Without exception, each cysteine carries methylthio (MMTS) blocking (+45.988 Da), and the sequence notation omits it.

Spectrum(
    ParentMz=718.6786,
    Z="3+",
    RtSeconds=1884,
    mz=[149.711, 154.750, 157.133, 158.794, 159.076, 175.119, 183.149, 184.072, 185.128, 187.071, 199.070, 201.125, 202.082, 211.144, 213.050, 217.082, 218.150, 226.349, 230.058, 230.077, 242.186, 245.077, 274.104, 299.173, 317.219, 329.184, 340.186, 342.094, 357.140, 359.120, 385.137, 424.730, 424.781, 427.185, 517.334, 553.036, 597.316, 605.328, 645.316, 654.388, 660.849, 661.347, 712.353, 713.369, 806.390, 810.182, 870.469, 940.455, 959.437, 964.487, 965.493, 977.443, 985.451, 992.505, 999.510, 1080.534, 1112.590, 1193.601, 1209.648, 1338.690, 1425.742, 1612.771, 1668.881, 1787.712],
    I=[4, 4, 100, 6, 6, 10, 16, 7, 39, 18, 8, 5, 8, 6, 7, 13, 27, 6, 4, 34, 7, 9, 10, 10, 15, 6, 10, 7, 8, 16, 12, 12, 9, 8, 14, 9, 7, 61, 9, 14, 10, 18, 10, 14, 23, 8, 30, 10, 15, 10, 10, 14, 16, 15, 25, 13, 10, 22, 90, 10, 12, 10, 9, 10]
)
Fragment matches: 157.133 a2, 159.076 internal-EG-CO, 183.149 internal-PL-CO, 185.128 b2, 187.071 internal-EG, 199.070 internal-ES-H2O, 201.125 y2-NH3, 202.082 internal-ND-CO, 211.144 internal-PL, 217.082 internal-ES, 218.150 y2, 230.077 internal-ND, 245.077 internal-DE, 274.104 internal-GES, 299.173 b3, 317.219 y3, 340.186 internal-EPL, 359.120 internal-NDE, 517.334 y5, 605.328 y11++, 654.388 y6, 660.849 y12-H2O++, 713.369 y13++, 806.390 y15++, 870.469 y8, 985.451 y18++, 999.510 y9, 1112.590 y10, 1209.648 y11, 1338.690 y12
Putative peptide: AINDEGESEPLESEHSIVAK [99%]
Calculated monoisotopic mass: 2153.0124 Da; Protein: LOW QUALITY PROTEIN: twitchin-like (LOC103512392, A0A3Q0IZK0); Organism: Diaphorina citri; Measured neutral mass: 2153.014 Da

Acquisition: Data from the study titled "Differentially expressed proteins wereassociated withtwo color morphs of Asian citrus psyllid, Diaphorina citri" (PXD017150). The sample derives from Diaphorina citri. The sample was digested using trypsin. Instrument of acquisition: Q Exactive.